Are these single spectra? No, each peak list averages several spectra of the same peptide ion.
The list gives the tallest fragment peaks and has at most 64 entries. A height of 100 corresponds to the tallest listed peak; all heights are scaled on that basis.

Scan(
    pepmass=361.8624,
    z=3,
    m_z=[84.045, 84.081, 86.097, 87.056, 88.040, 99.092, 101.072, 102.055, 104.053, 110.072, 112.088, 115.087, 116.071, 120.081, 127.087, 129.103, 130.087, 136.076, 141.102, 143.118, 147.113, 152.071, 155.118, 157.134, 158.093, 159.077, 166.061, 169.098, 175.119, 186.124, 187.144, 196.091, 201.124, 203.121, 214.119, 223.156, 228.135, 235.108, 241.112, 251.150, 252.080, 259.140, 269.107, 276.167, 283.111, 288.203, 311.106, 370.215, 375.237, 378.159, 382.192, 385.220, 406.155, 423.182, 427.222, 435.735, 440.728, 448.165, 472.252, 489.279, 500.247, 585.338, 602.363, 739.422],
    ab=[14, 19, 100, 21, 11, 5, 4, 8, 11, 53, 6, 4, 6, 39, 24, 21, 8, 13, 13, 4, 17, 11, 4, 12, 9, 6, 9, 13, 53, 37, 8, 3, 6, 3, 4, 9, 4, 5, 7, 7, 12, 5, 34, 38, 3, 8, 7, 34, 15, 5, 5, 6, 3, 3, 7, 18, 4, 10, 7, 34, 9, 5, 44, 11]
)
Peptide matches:
- NVMHINVTR: high
Modified residues: none
Theoretical neutral mass: 1082.5655 Da
Cleavages seen: 7 of 8
Peak annotations: {"86.10": "L/I immonium", "87.06": "a1", "104.05": "M immonium", "110.07": "H immonium", "112.09": "R-NH3 immonium", "158.09": "y1-NH3", "175.12": "y1", "186.12": "a2", "201.12": "internal VT", "214.12": "b2", "223.16": "internal HI-CO", "228.14": "internal IN", "241.11": "internal MH-CO", "251.15": "internal HI", "259.14": "y2-NH3", "269.11": "internal MH", "276.17": "y2", "370.22": "y6++", "375.24": "y3", "382.19": "internal MHI", "427.22": "y7-NH3++", "435.74": "y7++", "472.25": "y4-NH3", "489.28": "y4", "585.34": "y5-NH3", "602.36": "y5", "739.42": "y6"}

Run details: The sample was obtained from Escherichia coli. Acquired with HCD fragmentation.